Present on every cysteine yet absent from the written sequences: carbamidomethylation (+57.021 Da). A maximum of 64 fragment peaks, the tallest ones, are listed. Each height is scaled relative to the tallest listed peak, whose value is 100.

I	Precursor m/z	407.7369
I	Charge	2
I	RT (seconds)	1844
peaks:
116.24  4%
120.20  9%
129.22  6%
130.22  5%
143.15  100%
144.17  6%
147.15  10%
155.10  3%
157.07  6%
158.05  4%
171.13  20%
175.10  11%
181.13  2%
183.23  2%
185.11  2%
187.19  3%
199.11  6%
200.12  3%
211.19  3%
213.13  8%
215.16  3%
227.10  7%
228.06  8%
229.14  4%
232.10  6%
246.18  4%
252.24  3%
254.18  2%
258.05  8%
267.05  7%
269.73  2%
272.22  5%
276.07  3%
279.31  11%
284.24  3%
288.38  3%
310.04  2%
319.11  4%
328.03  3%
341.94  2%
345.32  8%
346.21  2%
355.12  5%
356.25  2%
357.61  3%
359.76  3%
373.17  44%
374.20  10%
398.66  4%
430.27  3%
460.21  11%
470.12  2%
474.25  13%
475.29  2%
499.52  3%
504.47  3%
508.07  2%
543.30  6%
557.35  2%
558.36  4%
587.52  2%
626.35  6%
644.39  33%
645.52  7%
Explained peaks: 143.15 a2; 147.15 y1; 171.13 b2; 228.06 b3; 276.07 y2; 373.17 y3; 374.20 y3 M+1; 474.25 y4; 475.29 y4 M+1; 626.35 y6-H2O; 644.39 y6; 645.52 y6 M+1
Best candidate: GLGLTPEK
Posterior probability: 99%
Mods: none
Formula: C36H63N9O12
Theoretical neutral mass: 813.4596 Da
Intensity explained: 53%
Stretches of unproven order: G1-L2

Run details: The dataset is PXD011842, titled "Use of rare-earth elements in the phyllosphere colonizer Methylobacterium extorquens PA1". The biological source of the sample is Methylorubrum extorquens PA1. Enzyme used for proteolysis: trypsin. The spectra come from Orbitrap Fusion, and fragmentation was by HCD. MS2 resolution: low (0.5 m/z tolerance).